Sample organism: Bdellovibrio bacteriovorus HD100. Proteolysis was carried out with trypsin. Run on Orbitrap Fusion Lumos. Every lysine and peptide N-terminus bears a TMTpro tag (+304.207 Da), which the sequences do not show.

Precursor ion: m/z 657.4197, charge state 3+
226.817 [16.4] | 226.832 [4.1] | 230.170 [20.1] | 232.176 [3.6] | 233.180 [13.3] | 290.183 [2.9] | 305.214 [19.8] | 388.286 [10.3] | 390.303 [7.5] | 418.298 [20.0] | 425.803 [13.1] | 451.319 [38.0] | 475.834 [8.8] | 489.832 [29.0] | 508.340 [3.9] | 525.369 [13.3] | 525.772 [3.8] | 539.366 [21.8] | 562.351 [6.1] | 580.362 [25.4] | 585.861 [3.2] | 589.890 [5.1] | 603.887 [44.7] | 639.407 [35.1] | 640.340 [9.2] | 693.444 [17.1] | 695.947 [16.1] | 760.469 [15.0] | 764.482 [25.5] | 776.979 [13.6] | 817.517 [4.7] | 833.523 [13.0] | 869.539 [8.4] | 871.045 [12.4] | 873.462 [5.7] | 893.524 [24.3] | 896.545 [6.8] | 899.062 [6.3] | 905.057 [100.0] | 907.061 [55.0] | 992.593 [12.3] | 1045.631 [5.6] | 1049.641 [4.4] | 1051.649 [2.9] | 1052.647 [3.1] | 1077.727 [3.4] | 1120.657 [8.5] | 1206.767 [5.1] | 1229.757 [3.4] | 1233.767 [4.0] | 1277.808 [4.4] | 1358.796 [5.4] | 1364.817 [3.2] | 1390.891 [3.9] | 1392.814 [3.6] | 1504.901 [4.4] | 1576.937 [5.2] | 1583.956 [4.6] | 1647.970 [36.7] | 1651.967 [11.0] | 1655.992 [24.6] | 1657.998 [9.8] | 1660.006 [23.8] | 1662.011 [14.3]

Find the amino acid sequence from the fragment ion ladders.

For the precursor at m/z 657.4197 in charge state 3+, the neutral mass is 1969.237 Da.

y ions read from the C-terminal end; the starting point is water plus a proton (19.018):
y1 451.319: +432.301 = K(+304.21)
y2 580.362: +129.043 = E
y3 693.444: +113.082 = L/I
y4 764.482: +71.038 = A
y5 893.524: +129.042 = E
y6 992.593: +99.069 = V
y7 1120.657: +128.064 = Q
MH+ minus the last y ion: 849.59 = a gap consistent with K(+304.21) + L/I, after taking off the terminal +304.21

With a proton (1.007) as the starting point, the b ladder from the N-terminus reads:
b1 418.298: +417.291 = L/I with the terminal +304.21
b(n) 1077.727: +659.429 = unidentified residues
b(n) 1206.767: +129.040 = E
b(n) 1277.808: +71.041 = A
b(n) 1390.891: +113.083 = L/I
Delta mass, final b ion to full peptide (MH+ minus water): 561.34 = a gap consistent with E + K(+304.21)

From b 418.298, y 1120.657 and the neutral mass: 432.30 = K(+304.21)

Matched peptide: LKQVEALEK. Calculated mass: 1969.239 Da. The steps do not tell L from I, so the letters chosen there are not shown by the ladders.

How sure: confident, 99%
Ion assignments: 305.214 [cleaved tag], 390.303 [a1], 418.298 [b1], 425.803 [b2++], 451.319 [y1], 489.832 [b3++], 539.366 [b4++], 562.351 [y2-H2O], 580.362 [y2], 603.887 [b5++], 639.407 [b6++], 693.444 [y3], 695.947 [b7++], 760.469 [b8++], 764.482 [y4], 776.979 [y8++], 893.524 [y5], 992.593 [y6], 1077.727 [b4], 1120.657 [y7], 1206.767 [b5], 1277.808 [b6], 1390.891 [b7]